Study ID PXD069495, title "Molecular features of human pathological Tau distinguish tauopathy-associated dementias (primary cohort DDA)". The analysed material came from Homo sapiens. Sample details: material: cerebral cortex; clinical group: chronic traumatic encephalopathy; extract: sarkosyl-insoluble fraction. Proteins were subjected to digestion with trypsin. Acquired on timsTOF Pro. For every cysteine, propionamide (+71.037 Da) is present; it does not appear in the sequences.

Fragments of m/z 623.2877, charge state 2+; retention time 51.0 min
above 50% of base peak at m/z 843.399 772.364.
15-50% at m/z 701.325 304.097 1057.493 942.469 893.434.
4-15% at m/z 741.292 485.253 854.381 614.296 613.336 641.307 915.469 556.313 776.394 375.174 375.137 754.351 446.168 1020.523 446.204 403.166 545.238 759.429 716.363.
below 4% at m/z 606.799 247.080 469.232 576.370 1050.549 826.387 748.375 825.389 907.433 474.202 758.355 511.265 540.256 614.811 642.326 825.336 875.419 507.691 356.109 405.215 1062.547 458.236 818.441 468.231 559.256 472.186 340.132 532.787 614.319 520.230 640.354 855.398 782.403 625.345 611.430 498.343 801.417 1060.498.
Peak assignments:
- y3, 485.253
- y4, 614.296
- y5, 701.325
- y6, 772.364
- y7, 843.399
- y8, 942.469
- y9, 1057.493
- b3, 304.097
- b4, 403.166
- b5, 474.202
- b6, 545.238
- y3-NH3, 468.231
- y6-H2O, 754.351
- y7-H2O, 825.389
- y7-NH3, 826.387
- a5, 446.204
Top candidate: GMDVAASEFYR, confident, 99%
Modified residues: none
Formula: C54H80N14O18S
Precursor mass error: +9.0 ppm
Share of listed intensity explained: 65%
Backbone bonds with an ion: 7 of 10
Neutral mass: 1244.561 Da